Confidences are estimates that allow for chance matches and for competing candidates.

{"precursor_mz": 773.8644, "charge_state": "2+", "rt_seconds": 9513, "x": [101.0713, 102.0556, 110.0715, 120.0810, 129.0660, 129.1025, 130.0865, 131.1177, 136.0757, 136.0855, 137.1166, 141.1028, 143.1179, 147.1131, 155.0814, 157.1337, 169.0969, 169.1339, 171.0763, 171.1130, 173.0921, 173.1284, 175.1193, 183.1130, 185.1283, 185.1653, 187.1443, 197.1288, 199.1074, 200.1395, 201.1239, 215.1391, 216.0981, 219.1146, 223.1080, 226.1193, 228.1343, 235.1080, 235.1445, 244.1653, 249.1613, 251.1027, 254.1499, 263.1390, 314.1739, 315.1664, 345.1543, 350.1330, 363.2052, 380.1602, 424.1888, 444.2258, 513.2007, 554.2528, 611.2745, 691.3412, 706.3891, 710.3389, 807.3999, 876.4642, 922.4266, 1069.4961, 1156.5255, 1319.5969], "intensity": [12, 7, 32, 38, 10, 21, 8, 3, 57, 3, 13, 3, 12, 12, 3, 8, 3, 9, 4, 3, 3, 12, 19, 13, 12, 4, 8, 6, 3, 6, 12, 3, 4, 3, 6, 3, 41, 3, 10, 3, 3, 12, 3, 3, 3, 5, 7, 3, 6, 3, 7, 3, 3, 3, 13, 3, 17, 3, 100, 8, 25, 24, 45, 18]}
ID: GAVYSFDPVGSYQ(deam)R, probability 99%
PTMs: deamidation on Q13
Molecular formula: C70H99N17O23
Error: +2.8 ppm
Intensity explained: 64%
Protein: Proteasome subunit beta type-1 (PSMB1, P20618)
Location: 147-160
Species: Homo sapiens
Precursor neutral mass: 1545.714 Da
Order taken from the database: G1-A2, P8-V9, S11-Q13
Fragment assignments: 101.0713 (a2) | 120.0810 (imm(F)) | 129.0660 (b2) | 136.0757 (imm(Y)) | 143.1179 (int. AV-CO) | 169.1339 (int. PV-CO) | 171.1130 (int. AV) | 175.1193 (y1) | 197.1288 (int. PV) | 200.1395 (a3) | 223.1080 (int. YS-CO) | 228.1343 (b3) | 235.1080 (int. SF) | 235.1445 (int. VY-CO) | 251.1027 (int. YS) | 254.1499 (int. PVG) | 263.1390 (int. VY) | 350.1330 (int. SFD) | 513.2007 (int. YSFD) | 554.2528 (y4) | 611.2745 (y5) | 807.3999 (y7) | 922.4266 (y8) | 1069.4961 (y9) | 1156.5255 (y10) | 1319.5969 (y11)

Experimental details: The sample originates from Homo sapiens. Proteins were cut into peptides with trypsin. Peptide fragmentation: HCD.